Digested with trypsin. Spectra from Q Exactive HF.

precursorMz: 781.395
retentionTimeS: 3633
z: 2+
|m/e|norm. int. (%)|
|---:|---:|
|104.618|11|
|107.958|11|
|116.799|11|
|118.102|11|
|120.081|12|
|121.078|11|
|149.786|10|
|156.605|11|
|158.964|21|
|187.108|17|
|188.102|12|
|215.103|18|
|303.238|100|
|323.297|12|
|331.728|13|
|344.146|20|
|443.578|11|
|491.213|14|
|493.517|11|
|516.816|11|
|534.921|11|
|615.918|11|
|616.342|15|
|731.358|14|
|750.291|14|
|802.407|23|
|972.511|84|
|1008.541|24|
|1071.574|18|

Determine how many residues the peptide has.
Peptide length = 14 residues.

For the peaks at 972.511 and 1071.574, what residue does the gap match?
Difference 99.063, in line with valine (V) (residue mass 99.068).

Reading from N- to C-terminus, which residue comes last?
Arginine [R].

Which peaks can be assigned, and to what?
616.342  y5
802.407  y7
972.511  y9
1071.574  y10
215.103  b2
344.146  b3
491.213  b4
187.108  a2
120.081  F immonium

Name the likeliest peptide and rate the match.
DVEFVGIADVNVER
P(correct): 99%
Not ruled out: n/a

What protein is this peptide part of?
Slr0338 protein (slr0338, Q55548), residues 47 to 60.